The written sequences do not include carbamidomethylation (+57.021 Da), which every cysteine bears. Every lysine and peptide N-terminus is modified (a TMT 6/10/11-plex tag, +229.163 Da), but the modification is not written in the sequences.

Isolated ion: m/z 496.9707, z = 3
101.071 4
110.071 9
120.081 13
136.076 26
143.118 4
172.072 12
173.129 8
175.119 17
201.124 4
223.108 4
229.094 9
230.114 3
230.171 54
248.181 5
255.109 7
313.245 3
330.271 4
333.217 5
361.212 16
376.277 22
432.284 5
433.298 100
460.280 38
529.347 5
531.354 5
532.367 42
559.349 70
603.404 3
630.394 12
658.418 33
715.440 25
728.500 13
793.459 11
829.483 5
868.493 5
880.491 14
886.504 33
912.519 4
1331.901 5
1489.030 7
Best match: MVVVGNGAVGK
How sure: high, 99%
Not ruled out: none in contention
Modified residues: only the fixed ones
Molecular formula: C60[13C]8H119N15[15N]2O17S
Precursor mass error: +0.2 ppm
Backbone bonds with an ion: 10 of 10
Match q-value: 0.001
Organism: Homo sapiens
Neutral mass: 1487.890 Da
Order not shown by the fragments: none
What each peak is:
101.071 4 ?
110.071 9 ?
120.081 13 ?
136.076 26 ?
143.118 4 ?
172.072 12 GN internal
173.129 8 ?
175.119 17 ?
201.124 4 ?
223.108 4 ?
229.094 9 GNG internal
230.114 3 ?
230.171 54 whole tag
248.181 5 ?
255.109 7 ?
313.245 3 ?
330.271 4 ?
333.217 5 a1
361.212 16 b1
376.277 22 y1
432.284 5 a2
433.298 100 y2
460.280 38 b2
529.347 5 ?
531.354 5 a3
532.367 42 y3
559.349 70 b3
603.404 3 y4
630.394 12 ?
658.418 33 b4
715.440 25 b5
728.500 13 ?
793.459 11 ?
829.483 5 b6
868.493 5 b7-18
880.491 14 ?
886.504 33 b7
912.519 4 ?
1331.901 5 ?
1489.030 7 ?

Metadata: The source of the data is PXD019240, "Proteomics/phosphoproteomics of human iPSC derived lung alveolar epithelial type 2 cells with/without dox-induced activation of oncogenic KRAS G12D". Species: Homo sapiens. The sample: strain: iPSC line with NKX2-1 GFP and SFTPC tdTomato reporters; material: iPSC-derived alveolar epithelial type 2 cells; genotype: doxycycline-inducible KRAS G12D in AAVS1; extract: whole proteome; tmt mix: doxycycline vs vehicle. Cleaved with trypsin. Instrument of acquisition: Q Exactive HF-X. The software merged each recognised isotope cluster into one peak at charge 1.